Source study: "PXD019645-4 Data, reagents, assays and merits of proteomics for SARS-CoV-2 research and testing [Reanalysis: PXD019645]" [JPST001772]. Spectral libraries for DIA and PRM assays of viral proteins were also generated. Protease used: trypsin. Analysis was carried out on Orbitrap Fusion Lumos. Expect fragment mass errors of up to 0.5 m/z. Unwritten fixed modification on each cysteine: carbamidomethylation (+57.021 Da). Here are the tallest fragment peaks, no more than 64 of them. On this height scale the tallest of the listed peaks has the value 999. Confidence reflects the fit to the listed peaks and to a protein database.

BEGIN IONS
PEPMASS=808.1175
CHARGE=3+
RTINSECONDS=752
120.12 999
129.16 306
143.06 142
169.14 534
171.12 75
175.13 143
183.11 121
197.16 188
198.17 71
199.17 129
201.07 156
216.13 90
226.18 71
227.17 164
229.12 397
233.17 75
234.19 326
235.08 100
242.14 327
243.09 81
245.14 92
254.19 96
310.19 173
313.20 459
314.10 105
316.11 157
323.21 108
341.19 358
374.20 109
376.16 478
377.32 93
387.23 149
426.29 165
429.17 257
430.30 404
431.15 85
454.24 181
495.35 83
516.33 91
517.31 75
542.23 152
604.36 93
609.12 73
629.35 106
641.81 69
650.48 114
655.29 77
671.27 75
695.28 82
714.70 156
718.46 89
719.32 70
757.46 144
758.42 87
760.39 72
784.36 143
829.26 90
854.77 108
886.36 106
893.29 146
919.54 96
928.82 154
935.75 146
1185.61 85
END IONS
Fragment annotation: 175.13 -> y(1) +R | 387.23 -> y(3) +LV | 516.33 -> y(4) +E | 629.35 -> y(5) +L | 757.46 -> y(6) +K | 886.36 -> y(7) +E | 1185.61 -> y(10) +PAM | 650.48 -> y(11)^2+ +N | 714.70 -> y(12)^2+ +K | 893.29 -> y(15)^2+ +DEI | 928.82 -> y(16)^2+ +A | 242.14 -> b(3) +SGP | 341.19 -> b(4) +V | 171.12 -> b(4)^2+ | 454.24 -> b(5) +I | 919.54 -> y(16)-H2O^2+ | 323.21 -> b(4)-H2O | 313.20 -> a(4) | 426.29 -> a(5) | 758.42 -> y(6) iso1
Match: SGPVILADEIKNPAMEKLELVR
Conf.: confident
Modifications: none
Theoretical neutral mass: 2421.3301 Da
Intensity explained: 30%
Bonds covered: 14 of 21
Measured neutral mass: 2421.331 Da
Order taken from the database: S1-P3, D8-I10, P13-M15, L20-V21